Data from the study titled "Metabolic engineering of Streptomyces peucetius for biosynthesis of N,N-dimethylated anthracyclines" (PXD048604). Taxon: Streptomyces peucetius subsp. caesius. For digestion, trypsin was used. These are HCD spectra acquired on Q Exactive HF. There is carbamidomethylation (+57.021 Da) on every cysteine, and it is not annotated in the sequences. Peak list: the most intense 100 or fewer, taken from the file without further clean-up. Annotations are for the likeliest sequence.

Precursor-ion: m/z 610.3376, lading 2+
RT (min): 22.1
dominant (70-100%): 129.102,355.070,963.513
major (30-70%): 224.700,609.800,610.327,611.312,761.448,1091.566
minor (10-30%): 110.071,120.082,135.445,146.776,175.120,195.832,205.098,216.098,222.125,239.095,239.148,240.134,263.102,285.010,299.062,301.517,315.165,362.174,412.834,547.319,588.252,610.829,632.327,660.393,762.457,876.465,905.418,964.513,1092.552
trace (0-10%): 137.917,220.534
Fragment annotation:
- 175.120: y1 +R
- 547.319: y5
- 660.393: y6 +I
- 761.448: y7 +T
- 876.465: y8 +D
- 963.513: y9 +S
- 1091.566: y10 +Q
- 239.148: b2-18
- 240.134: b2-17
- 762.457: y7 iso1
- 964.513: y9 iso1
Top candidate: KQSDTITVATR (prob. 99%)
Precursor mass error: +3.1 ppm
Cleavages seen: 7 of 10
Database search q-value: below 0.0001
Observed mass: 1218.661 Da
Order not shown by the fragments: T7-T10